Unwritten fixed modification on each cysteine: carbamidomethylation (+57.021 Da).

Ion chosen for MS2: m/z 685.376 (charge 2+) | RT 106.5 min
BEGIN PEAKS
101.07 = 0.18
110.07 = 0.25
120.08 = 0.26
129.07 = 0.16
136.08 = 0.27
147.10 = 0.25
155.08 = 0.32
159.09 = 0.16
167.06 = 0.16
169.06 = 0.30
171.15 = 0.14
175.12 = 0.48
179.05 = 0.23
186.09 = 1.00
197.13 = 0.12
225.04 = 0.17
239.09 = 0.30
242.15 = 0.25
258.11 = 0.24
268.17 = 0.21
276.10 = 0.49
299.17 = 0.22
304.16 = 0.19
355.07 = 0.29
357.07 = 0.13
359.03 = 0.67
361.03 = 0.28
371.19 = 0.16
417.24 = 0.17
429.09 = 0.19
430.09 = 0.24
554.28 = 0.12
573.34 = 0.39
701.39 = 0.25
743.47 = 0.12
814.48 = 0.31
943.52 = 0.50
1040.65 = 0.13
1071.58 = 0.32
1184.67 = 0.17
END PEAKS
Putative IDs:
1) GQLQELQGVLER (prob. 0.99)
Elemental formula: C58H100N18O20
Share of listed intensity explained: 43%
Bond coverage: 9 of 11
Source protein: Flagellar associated protein (CHLRE_02g077600v5, A0A2K3E0D7)
Position in protein: 301-312
Measured neutral mass: 1368.737 Da
Residues the ladder does not order: G1-Q2, G8-V9
Ions assigned: {"imm(Q)": 101.07, "b2-NH3": 169.06, "y1": 175.12, "b2": 186.09, "b3": 299.17, "y2": 304.16, "int(LQE)": 371.19, "y3": 417.24, "y5": 573.34, "y6": 701.39, "y7": 814.48, "y8": 943.52, "y9": 1071.58, "y10": 1184.67}

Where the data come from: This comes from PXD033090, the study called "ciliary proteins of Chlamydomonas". Derived from Chlamydomonas reinhardtii. Recorded for this sample: strain: 21gr (CC-1690, mt+); genotype: wild type; material: cilia. Digestion enzyme: trypsin. The instrument was Q Exactive HF, and the fragmentation method was HCD.